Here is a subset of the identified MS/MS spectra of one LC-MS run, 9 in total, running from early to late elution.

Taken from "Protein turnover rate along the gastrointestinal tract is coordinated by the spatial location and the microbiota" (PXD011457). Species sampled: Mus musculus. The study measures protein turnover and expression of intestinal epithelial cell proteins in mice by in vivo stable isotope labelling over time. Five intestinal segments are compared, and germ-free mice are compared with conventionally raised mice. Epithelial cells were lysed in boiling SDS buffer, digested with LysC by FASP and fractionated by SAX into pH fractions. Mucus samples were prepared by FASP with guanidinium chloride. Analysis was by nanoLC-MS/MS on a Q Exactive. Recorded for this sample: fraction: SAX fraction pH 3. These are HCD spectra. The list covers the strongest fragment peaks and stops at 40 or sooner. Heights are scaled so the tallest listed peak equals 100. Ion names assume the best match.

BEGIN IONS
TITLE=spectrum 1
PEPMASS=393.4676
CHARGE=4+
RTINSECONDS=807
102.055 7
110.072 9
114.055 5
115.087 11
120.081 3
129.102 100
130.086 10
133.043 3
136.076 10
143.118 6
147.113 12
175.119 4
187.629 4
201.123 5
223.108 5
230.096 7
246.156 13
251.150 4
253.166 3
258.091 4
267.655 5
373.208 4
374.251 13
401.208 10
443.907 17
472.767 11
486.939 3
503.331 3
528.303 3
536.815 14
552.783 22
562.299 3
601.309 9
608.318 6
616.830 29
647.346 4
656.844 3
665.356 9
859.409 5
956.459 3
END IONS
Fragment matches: 147.113 is y1+, 374.251 is y3+, 187.629 is y3++, 647.346 is y6+, 536.815 is y10++, 616.830 is y11++, 665.356 is y12++, 443.907 is y12+++, 114.055 is b1+, 129.102 is y1-H2O+, 130.086 is y1-NH3+, 528.303 is y10-NH3++, 608.318 is y11-NH3++, 656.844 is y12-NH3++, 102.055 is E immonium, 133.043 is C(cam) immonium
ID: (ac)-AKPC(cam)GVRLSGEARK
Confidence: 99%
Modified residues: acetylation on the N-terminus and carbamidomethylation on C4
Matched intensity: 60%
Source protein: Proteasome activator complex subunit 2 (Psme2, P97372)
Species: Mus musculus

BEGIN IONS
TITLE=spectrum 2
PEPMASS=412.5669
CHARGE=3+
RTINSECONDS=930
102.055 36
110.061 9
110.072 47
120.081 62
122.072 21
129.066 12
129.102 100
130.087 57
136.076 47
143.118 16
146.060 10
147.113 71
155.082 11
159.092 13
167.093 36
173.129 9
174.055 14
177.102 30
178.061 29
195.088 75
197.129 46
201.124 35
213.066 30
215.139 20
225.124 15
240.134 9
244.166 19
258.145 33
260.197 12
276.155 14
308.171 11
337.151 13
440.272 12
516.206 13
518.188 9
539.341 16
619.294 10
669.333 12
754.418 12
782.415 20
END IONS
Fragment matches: 147.113 is y1+, 260.197 is y2+, 195.088 is b2+, 308.171 is b3+, 129.102 is y1-H2O+, 130.087 is y1-NH3+, 167.093 is a2+, 102.055 is E immonium, 110.072 is H immonium
ID: GHLTPRANELK
Confidence: 90%
Modified residues: none
Matched intensity: 42%
Source protein: Apolipoprotein A-IV (Apoa4, P06728)
Species: Mus musculus

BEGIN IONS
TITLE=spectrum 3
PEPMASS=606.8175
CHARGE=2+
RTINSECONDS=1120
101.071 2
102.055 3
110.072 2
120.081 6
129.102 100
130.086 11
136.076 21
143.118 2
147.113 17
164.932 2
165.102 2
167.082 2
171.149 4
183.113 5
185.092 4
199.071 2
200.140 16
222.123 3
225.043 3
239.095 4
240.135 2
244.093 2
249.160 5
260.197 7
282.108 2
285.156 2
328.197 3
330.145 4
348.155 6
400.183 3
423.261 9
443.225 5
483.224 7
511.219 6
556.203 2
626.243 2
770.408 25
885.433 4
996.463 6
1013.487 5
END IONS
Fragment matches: 147.113 is y1+, 260.197 is y2+, 423.261 is y3+, 770.408 is y6+, 885.433 is y7+, 1013.487 is y8+, 200.140 is b2+, 328.197 is b3+, 443.225 is b4+, 129.102 is y1-H2O+, 130.086 is y1-NH3+, 996.463 is y8-NH3+, 183.113 is b2-NH3+, 167.082 is internal PS-H2O, 185.092 is internal PS, 244.093 is internal QD, 330.145 is internal PSY-H2O, 348.155 is internal PSY, 511.219 is internal PSYY, 101.071 is Q immonium, 136.076 is Y immonium
ID: AKQDPSYYLK
Confidence: 99%
Modified residues: none
Matched intensity: 82%
Source protein: RING-type E3 ubiquitin-protein ligase PPIL2 (Ppil2, Q9D787)
Species: Mus musculus

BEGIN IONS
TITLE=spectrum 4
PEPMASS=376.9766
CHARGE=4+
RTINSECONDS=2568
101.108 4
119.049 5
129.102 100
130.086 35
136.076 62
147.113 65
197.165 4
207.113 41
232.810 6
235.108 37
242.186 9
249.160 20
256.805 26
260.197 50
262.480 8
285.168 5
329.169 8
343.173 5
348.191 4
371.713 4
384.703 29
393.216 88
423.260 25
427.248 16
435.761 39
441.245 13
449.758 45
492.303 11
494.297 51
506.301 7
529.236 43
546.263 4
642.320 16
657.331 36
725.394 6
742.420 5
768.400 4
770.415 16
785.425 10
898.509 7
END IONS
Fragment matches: 147.113 is y1+, 423.260 is y3+, 494.297 is y4+, 898.509 is b9+, 129.102 is y1-H2O+, 130.086 is y1-NH3+, 348.191 is internal ALY, 101.108 is K immonium, 136.076 is Y immonium
ID: VFAALIPGELALYK
Confidence: 85%
Modified residues: none
Matched intensity: 36%
Source protein: Arf-GAP with Rho-GAP domain, ANK repeat and PH domain-containing protein 3 (Arap3, Q8R5G7)
Species: Mus musculus

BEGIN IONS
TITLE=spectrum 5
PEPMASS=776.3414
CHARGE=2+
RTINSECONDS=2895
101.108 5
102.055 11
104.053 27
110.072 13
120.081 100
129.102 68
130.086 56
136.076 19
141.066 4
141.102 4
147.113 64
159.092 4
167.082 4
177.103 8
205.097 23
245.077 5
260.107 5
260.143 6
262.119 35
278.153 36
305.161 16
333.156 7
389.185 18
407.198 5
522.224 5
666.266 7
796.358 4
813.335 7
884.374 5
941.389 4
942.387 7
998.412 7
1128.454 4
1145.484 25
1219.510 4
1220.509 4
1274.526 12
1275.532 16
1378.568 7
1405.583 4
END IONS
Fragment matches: 147.113 is y1+, 278.153 is y2+, 407.198 is y3+, 522.224 is y4+, 205.097 is b2+, 262.119 is b3+, 333.156 is b4+, 796.358 is b7+, 1145.484 is b10+, 1274.526 is b11+, 129.102 is y1-H2O+, 130.086 is y1-NH3+, 260.143 is y2-H2O+, 389.185 is y3-H2O+, 942.387 is b8-NH3+, 1128.454 is b10-NH3+, 177.103 is a2+, 305.161 is a4+, 245.077 is internal DE, 101.108 is K immonium, 102.055 is E immonium, 104.053 is M immonium, 120.081 is F immonium, 136.076 is Y immonium, 1275.532 is b11+ 13C
ID: FGGAFC(cam)RYADEMK
Confidence: 99%
Modified residues: carbamidomethylation on C6
Matched intensity: 87%
Source protein: Transcriptional regulator protein Pur-beta (Purb, O35295)
Species: Mus musculus

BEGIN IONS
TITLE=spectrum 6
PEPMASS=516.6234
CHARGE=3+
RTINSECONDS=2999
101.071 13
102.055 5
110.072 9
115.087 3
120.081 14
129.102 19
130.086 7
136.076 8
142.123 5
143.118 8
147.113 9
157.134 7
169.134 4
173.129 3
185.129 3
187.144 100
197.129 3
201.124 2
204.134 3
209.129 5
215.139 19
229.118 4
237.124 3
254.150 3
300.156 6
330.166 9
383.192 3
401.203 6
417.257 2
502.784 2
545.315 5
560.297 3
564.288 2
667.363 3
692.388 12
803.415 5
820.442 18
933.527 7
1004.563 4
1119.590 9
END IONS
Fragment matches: 147.113 is y1+, 204.134 is y2+, 417.257 is y4+, 545.315 is y5+, 692.388 is y6+, 820.442 is y7+, 933.527 is y8+, 1004.563 is y9+, 502.784 is y9++, 1119.590 is y10+, 560.297 is y10++, 667.363 is y12++, 215.139 is b2+, 129.102 is y1-H2O+, 130.086 is y1-NH3+, 803.415 is y7-NH3+, 197.129 is b2-H2O+, 187.144 is a2+, 157.134 is internal AI-CO, 185.129 is internal AI, 201.124 is internal ID-CO, 229.118 is internal ID, 300.156 is internal IDA, 330.166 is internal TID, 401.203 is internal TIDA, 101.071 is Q immonium, 120.081 is F immonium
ID: TLTIDAIQFQRGGK
Confidence: 99%
Modified residues: none
Matched intensity: 82%
Source protein: Carnitine O-palmitoyltransferase 2, mitochondrial (Cpt2, P52825)
Species: Mus musculus

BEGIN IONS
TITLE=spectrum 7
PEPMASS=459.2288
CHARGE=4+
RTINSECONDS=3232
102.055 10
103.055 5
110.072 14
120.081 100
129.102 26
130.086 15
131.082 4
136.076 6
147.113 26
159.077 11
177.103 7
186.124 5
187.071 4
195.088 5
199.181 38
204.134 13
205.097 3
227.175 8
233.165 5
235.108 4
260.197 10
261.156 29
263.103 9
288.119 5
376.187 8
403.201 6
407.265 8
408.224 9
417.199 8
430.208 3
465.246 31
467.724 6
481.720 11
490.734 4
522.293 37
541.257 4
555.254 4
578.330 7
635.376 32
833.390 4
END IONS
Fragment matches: 147.113 is y1+, 204.134 is y2+, 261.156 is y3+, 131.082 is y3++, 408.224 is y4+, 465.246 is y5+, 578.330 is y6+, 159.077 is b2+, 288.119 is b3+, 833.390 is b8+, 417.199 is b8++, 481.720 is b9++, 555.254 is b10++, 129.102 is y1-H2O+, 130.086 is y1-NH3+, 186.124 is y2-H2O+, 177.103 is internal GF-CO, 187.071 is internal GE, 195.088 is internal HG, 205.097 is internal GF, 102.055 is E immonium, 110.072 is H immonium, 120.081 is F immonium
ID: TGETIHGHEFFIGFGGK
Confidence: 99%
Modified residues: none
Matched intensity: 65%
Source protein: Ribokinase (Rbks, Q8R1Q9)
Species: Mus musculus

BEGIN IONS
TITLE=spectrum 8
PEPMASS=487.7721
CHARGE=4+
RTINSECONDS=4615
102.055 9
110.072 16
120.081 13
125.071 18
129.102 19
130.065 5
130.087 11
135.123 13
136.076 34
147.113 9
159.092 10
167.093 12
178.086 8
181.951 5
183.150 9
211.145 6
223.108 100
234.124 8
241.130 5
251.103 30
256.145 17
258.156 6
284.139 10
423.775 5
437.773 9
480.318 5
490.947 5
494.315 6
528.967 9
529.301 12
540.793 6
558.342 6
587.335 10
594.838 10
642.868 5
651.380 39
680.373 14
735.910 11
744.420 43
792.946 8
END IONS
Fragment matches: 147.113 is y1+, 594.838 is y10++, 651.380 is y11++, 744.420 is y12++, 792.946 is y13++, 528.967 is y13+++, 251.103 is b2+, 129.102 is y1-H2O+, 130.087 is y1-NH3+, 642.868 is y11-NH3++, 735.910 is y12-NH3++, 223.108 is a2+, 183.150 is internal LP-CO, 211.145 is internal LP, 256.145 is internal PW-CO, 284.139 is internal PW, 102.055 is E immonium, 136.076 is Y immonium, 159.092 is W immonium, 529.301 is y13+++ 13C
ID: SYLPWLTERLTERGVK
Confidence: 90%
Modified residues: none
Matched intensity: 69%
Source protein: D-amino-acid oxidase (Dao, P18894)
Species: Mus musculus

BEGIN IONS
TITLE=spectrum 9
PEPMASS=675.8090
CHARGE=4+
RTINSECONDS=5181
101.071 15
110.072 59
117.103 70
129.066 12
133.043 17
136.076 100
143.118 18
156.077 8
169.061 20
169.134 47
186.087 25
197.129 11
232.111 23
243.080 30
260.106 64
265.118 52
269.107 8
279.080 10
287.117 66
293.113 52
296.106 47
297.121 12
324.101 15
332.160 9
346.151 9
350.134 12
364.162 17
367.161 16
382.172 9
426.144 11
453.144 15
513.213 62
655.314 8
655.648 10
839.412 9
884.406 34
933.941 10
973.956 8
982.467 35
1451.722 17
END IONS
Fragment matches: 287.117 is y2+, 513.213 is y4+, 884.406 is y14++, 933.941 is y15++, 982.467 is y16++, 655.314 is y16+++, 260.106 is b2+, 269.107 is y2-H2O+, 973.956 is y16-NH3++, 232.111 is a2+, 169.134 is internal PV-CO, 186.087 is internal GQ, 197.129 is internal PV, 265.118 is internal YE-CO, 293.113 is internal YE, 296.106 is internal C(cam)Y-CO, 324.101 is internal C(cam)Y, 346.151 is internal HPE-H2O, 350.134 is internal YEG, 364.162 is internal HPE, 453.144 is internal C(cam)YE, 101.071 is Q immonium, 110.072 is H immonium, 133.043 is C(cam) immonium, 136.076 is Y immonium, 655.648 is y16+++ 13C
ID: VC(cam)YEGQPVGEFIRC(cam)LQNHPEHM
Confidence: 90%
Modified residues: carbamidomethylation on C2 and carbamidomethylation on C14
Matched intensity: 77%
Source protein: Glycerol-3-phosphate dehydrogenase [NAD(+)], cytoplasmic (Gpd1, P13707)
Species: Mus musculus